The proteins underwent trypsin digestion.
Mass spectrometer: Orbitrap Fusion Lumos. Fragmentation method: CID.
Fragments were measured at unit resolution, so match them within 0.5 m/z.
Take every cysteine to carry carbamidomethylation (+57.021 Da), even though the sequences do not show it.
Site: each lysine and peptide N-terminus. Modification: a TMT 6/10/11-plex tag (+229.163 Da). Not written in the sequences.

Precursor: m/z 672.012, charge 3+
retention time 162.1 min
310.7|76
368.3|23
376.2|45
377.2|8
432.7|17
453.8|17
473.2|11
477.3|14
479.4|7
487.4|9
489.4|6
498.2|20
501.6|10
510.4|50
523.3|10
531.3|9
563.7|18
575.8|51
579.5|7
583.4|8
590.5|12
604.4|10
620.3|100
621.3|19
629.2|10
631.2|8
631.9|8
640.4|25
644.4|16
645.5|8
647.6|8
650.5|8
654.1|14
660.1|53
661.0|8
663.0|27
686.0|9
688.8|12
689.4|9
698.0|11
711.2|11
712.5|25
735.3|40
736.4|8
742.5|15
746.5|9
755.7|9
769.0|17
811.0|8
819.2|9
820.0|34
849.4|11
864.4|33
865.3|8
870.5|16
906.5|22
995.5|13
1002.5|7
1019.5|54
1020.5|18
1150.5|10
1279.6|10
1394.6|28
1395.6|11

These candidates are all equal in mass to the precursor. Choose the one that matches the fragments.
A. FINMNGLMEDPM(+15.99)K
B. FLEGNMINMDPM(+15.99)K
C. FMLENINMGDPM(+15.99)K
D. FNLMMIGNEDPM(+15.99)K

Answer: A
Matched fragment ions of the b and y series: 20 for A, 12 for B, 14 for C and 16 for D.

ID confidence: 0.99
Annotation:
ion	m/z
y1	376.2
y2	523.3
y3	620.3
y3 2+	310.7
y5	864.4
y5 2+	432.7
y6	995.5
y6 2+	498.2
y8 2+	583.4
b1	377.2
b3	604.4
b5	849.4
b6	906.5
b6 2+	453.8
b7	1019.5
b7 2+	510.4
b8	1150.5
b8 2+	575.8
b10	1394.6
b10 2+	698.0
b11 2+	746.5
y6-H2O 2+	489.4
b7-NH3	1002.5
b10-H2O 2+	688.8
y4 2+ or b4 2+	368.3
y9 2+ or b9 2+	640.4
y4 or b4	735.3
y9 or b9	1279.6
y3 isotope	621.3
y5 isotope	865.3
b7 isotope	1020.5
b10 isotope	1395.6